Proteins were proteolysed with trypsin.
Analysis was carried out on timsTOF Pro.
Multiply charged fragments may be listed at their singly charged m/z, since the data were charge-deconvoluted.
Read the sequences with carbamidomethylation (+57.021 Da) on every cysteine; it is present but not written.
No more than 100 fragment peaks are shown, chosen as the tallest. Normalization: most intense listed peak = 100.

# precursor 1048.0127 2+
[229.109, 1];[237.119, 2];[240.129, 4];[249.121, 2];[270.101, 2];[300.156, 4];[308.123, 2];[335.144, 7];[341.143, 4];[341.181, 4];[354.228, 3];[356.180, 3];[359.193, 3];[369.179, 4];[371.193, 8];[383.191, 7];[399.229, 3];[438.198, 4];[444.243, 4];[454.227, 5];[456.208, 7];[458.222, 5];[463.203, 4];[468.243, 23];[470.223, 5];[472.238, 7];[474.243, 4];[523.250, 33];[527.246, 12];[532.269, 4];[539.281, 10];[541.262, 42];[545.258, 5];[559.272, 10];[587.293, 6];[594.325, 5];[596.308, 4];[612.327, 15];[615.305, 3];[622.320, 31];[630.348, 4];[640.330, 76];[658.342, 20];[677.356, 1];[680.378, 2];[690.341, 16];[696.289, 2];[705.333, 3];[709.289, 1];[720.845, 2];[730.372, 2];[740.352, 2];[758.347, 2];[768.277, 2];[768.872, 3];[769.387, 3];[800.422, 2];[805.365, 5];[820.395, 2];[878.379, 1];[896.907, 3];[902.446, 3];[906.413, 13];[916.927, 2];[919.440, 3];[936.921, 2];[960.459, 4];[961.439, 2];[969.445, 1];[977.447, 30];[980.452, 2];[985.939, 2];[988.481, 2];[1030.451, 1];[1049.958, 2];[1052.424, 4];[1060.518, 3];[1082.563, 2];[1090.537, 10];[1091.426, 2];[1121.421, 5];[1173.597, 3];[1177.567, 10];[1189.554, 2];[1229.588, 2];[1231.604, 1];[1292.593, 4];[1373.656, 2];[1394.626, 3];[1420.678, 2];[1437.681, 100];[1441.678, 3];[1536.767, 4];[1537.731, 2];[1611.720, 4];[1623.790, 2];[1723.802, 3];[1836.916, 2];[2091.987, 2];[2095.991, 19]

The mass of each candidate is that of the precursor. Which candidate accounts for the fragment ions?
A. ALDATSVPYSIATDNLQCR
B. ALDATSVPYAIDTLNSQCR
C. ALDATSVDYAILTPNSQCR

Pick A, ALDATSVPYSIATDNLQCR.

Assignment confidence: very strong, 99%
Fragment annotation:
  335.144 y2 +CR
  463.203 y3 +Q
  690.341 y5 +NL
  805.365 y6 +D
  906.413 y7 +T
  977.447 y8 +A
  1090.537 y9 +I
  1177.567 y10 +S
  1437.681 y12 +PY
  1536.767 y13 +V
  768.872 y13(2+)
  1623.790 y14 +S
  300.156 b3 +ALD
  371.193 b4 +A
  472.238 b5 +T
  559.272 b6 +S
  658.342 b7 +V
  454.227 b5-18
  541.262 b6-18
  640.330 b7-18
  444.243 a5
  630.348 a7
  359.193 internal-ATSV